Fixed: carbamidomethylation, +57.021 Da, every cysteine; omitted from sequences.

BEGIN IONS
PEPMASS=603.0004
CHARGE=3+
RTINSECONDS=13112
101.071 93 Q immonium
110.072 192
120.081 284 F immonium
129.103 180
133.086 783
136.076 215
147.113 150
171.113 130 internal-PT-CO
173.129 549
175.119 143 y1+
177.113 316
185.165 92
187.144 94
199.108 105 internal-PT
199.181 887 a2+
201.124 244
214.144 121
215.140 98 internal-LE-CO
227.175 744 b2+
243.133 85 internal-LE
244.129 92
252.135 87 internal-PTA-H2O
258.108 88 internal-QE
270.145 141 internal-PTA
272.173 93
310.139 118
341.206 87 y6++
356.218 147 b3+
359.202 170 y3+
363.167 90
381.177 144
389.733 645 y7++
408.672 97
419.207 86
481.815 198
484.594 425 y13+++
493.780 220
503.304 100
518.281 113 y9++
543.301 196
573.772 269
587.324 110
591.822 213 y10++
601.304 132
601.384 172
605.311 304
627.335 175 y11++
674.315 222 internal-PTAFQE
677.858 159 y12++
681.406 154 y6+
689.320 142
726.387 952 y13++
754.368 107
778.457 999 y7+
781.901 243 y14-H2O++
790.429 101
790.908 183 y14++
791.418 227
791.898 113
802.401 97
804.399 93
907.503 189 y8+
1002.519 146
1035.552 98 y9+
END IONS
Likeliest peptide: ILEPTAFQEPPPKPSR
Confidence: almost certain
Molecular formula: C83H131N21O24 | Error: +6.5 ppm | Intensity explained: 56% | Cleavages seen: 11 of 15 | Protein match: Protein-tyrosine kinase 2-beta (PTK2B, Q14289) | Position in protein: 704-719 | Organism: Homo sapiens

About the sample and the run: Taxonomy: Homo sapiens. Sample conditions: extract: multidrug inhibitor bead kinase enrichment; method: 2 m monolithic silica-C18 column, Q Exactive. The peptides result from digestion with trypsin. The spectra were recorded with HCD fragmentation.